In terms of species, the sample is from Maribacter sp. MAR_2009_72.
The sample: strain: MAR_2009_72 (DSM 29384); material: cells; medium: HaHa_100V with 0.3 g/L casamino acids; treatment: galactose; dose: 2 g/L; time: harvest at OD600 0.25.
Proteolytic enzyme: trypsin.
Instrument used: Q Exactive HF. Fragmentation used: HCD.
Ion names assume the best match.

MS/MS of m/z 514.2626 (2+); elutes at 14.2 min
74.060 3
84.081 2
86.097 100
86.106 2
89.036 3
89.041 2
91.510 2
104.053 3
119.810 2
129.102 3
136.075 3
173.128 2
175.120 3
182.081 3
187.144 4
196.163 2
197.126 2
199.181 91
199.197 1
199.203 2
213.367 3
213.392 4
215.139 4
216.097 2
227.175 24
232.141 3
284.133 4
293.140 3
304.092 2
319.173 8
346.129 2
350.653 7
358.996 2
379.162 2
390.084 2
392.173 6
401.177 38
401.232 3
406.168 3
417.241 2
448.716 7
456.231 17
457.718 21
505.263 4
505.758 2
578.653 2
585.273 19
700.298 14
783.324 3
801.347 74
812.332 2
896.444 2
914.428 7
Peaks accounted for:
- 175.120: y1+
- 232.141: y2+
- 319.173: y3+
- 456.231: y4+
- 585.273: y5+
- 293.140: y5++
- 700.298: y6+
- 350.653: y6++
- 801.347: y7+
- 401.177: y7++
- 914.428: y8+
- 457.718: y8++
- 227.175: b2+
- 284.133: y5-H2O++
- 392.173: y7-H2O++
- 448.716: y8-H2O++
- 199.181: a2+
- 187.144: internal IT-CO
- 197.126: internal IT-H2O
- 215.139: internal IT
- 74.060: immonium T
- 86.097: immonium L/I
Suggested sequence: IITDEHSGR
Assignment confidence: very strong, 99%
Modifications: none; Elemental formula: C42H70N14O16; Calculated monoisotopic mass: 1026.5094 Da; Share of listed intensity explained: 87%; Bonds covered: 8 of 8; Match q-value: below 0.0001